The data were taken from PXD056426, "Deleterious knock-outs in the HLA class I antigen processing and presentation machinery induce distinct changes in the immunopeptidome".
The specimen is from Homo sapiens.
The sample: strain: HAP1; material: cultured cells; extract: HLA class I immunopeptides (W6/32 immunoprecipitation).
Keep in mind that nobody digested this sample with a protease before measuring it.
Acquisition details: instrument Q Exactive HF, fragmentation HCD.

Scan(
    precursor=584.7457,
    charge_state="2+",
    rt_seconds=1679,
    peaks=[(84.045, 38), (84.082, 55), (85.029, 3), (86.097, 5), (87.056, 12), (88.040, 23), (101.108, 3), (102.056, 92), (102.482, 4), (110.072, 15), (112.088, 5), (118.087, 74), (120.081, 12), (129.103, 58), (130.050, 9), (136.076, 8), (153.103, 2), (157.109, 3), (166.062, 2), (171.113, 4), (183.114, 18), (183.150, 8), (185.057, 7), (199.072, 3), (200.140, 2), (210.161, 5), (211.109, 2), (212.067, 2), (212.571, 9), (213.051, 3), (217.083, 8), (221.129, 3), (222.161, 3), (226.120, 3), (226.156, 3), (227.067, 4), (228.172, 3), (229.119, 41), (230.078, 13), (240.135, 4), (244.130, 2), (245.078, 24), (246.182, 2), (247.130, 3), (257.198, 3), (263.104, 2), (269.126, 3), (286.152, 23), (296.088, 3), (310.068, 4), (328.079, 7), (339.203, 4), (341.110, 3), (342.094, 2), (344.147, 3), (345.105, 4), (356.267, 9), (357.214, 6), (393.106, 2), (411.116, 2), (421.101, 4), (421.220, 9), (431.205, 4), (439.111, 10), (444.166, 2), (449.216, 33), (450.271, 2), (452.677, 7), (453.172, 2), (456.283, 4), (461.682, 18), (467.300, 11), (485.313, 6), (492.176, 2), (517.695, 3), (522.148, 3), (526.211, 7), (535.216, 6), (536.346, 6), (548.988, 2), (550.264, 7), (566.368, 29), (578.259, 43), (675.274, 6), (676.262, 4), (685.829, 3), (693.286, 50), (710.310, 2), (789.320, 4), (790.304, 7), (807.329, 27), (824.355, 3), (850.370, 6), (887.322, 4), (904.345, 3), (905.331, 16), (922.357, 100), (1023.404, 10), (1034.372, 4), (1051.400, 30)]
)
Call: REYEDNDEV (99%)
Chemical formula: C47H69N13O22 | Backbone bonds with an ion: 7 of 8 | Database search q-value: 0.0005 | From protein: Cleavage and polyadenylation specificity factor subunit 3 (CPSF3, Q9UKF6) | Protein positions: 433-441 | Organism: Homo sapiens
Peak labels: 84.045 [E-H2O immonium]; 87.056 [N immonium]; 88.040 [D immonium]; 102.056 [E immonium]; 112.088 [R-NH3 immonium]; 118.087 [y_1+]; 136.076 [Y immonium]; 217.083 [ED-CO internal]; 227.067 [ED-H2O internal]; 229.119 [y_2-H2O+]; 230.078 [DN internal]; 245.078 [ED internal]; 247.130 [y_2+]; 269.126 [b_2-NH3+]; 286.152 [b_2+]; 344.147 [y_3-H2O+]; 345.105 [DND internal]; 421.220 [a_3+]; 431.205 [b_3-H2O+]; 449.216 [b_3+]; 452.677 [b_7-H2O++]; 453.172 [b_7-NH3++]; 461.682 [b_7++]; 517.695 [b_8-NH3++]; 550.264 [a_4+]; 578.259 [b_4+]; 675.274 [b_5-H2O+]; 676.262 [b_5-NH3+]; 693.286 [b_5+]; 789.320 [b_6-H2O+]; 790.304 [b_6-NH3+]; 807.329 [b_6+]; 904.345 [b_7-H2O+]; 905.331 [b_7-NH3+]; 922.357 [b_7+]; 1023.404 [a_8+]; 1034.372 [b_8-NH3+]; 1051.400 [b_8+]